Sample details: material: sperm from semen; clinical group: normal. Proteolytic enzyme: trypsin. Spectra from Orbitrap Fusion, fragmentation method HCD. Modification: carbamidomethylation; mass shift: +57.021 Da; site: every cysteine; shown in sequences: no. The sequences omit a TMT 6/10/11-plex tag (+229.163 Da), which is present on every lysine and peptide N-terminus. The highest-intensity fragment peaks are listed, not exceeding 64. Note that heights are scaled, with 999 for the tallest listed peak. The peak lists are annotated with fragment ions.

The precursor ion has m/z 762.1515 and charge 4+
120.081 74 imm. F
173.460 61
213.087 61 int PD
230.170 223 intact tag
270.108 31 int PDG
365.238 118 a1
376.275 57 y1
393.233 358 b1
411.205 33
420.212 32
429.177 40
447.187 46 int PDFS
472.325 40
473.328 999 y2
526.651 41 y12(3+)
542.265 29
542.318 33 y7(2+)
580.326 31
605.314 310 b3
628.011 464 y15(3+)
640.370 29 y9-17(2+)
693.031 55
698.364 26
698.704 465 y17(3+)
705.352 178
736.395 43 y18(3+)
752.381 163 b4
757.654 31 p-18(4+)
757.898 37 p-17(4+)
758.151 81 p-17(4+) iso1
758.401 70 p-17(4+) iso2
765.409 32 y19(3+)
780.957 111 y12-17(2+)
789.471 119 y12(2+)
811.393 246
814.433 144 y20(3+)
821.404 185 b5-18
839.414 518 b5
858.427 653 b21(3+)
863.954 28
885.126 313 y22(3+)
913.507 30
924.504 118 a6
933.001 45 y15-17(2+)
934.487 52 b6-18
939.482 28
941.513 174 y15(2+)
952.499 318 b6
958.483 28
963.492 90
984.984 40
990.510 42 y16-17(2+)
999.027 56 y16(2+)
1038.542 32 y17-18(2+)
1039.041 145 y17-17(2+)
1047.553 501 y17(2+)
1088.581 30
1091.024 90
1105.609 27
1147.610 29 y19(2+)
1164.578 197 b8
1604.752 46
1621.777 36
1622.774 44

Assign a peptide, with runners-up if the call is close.
YPDFSIPDGSCPALGRPLREDPK [very strong, 99%]